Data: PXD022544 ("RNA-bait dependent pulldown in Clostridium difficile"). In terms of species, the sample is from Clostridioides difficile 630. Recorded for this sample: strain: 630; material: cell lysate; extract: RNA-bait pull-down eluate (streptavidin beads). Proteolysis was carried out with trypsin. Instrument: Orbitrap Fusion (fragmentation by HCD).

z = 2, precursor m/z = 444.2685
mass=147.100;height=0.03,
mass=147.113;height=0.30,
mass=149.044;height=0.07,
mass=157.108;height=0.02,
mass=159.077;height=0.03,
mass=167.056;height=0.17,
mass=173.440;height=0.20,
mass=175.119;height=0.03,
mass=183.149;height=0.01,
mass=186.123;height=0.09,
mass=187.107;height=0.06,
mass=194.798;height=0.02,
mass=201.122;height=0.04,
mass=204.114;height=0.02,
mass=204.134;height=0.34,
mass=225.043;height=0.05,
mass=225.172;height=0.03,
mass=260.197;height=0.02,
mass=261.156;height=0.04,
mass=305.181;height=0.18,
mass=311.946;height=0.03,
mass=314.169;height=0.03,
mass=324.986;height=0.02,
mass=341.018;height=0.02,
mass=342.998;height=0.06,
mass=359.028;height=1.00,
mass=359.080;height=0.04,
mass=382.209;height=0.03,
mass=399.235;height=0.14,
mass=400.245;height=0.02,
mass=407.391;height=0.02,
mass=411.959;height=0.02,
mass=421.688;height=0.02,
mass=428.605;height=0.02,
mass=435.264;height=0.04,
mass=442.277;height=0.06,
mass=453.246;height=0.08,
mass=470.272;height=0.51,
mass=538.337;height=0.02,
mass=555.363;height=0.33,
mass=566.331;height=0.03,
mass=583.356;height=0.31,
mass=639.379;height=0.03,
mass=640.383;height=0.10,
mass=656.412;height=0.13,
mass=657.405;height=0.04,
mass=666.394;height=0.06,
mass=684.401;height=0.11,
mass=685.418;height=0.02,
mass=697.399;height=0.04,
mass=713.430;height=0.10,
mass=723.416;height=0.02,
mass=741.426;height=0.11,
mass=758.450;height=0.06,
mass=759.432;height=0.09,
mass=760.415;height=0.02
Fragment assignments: 147.113 y1, 204.134 y2, 305.181 y3, 399.235 b3, 470.272 b4, 583.356 b5, 684.401 b6, 741.426 b7, 186.123 y2-H2O, 187.107 y2-NH3, 201.122 y4-NH3++, 382.209 b3-NH3, 453.246 b4-NH3, 566.331 b5-NH3, 666.394 b6-H2O, 723.416 b7-H2O, 442.277 a4, 555.363 a5, 656.412 a6, 713.430 a7, 435.264 p-H2O++, 159.077 int. TG, 314.169 int. IEA
Top hit: RIEAITGK, 99%
Modified residues: none | Precursor mass error: -1.3 ppm | Intensity explained: 56% | Backbone bonds with an ion: 5 of 7 | Order not shown by the fragments: R1-E3